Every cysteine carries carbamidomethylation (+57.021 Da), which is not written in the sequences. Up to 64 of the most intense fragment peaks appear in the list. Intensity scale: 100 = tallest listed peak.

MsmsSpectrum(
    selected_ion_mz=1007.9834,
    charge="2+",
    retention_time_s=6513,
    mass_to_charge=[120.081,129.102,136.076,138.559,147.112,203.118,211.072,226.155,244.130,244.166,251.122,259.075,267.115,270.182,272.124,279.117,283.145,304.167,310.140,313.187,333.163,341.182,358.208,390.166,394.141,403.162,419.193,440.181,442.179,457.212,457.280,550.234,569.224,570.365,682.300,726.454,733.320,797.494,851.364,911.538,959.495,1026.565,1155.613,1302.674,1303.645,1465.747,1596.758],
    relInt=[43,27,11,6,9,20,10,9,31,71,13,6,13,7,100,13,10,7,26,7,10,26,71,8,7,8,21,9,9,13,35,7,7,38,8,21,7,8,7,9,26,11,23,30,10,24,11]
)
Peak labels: 272.124: b3; 244.166: y2; 358.208: y3; 120.081: immonium F; 570.365: y5; 457.280: y4; 244.130: a3; 1302.674: y12; 129.102: y1-18; 341.182: y3-17; 1465.747: y13; 1155.613: y11; 419.193: b4; 726.454: y7; 251.122: internal FM-28; 279.117: internal FM; 1026.565: y10; 136.076: immonium Y; 1596.758: y14; 442.179: internal FMY; 440.181: internal YFE; 226.155: y2-18; 911.538: y9; 147.112: y1; 797.494: y8; 304.167: internal GVF; 270.182: internal GVI; 550.234: b5
Putative peptide: DGVFMYFEDNAGVIVNPK (prob. 0.99)
Mods: none | Chemical formula: C92H135N21O28S | Calculated monoisotopic mass: 2013.9506 Da | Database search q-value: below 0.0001 | Measured neutral mass: 2013.952 Da

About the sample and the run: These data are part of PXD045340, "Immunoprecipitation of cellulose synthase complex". Sample organism: Arabidopsis thaliana. Conditions of this sample: material: seedlings; genotype: expressing LTi6b-GFP; treatment: control bait LTi6b-GFP; time: 10 days old; extract: GFP-Trap immunoprecipitation, on-bead trypsin digest. Digestion: trypsin. Fragmentation by HCD; spectra measured on Q Exactive.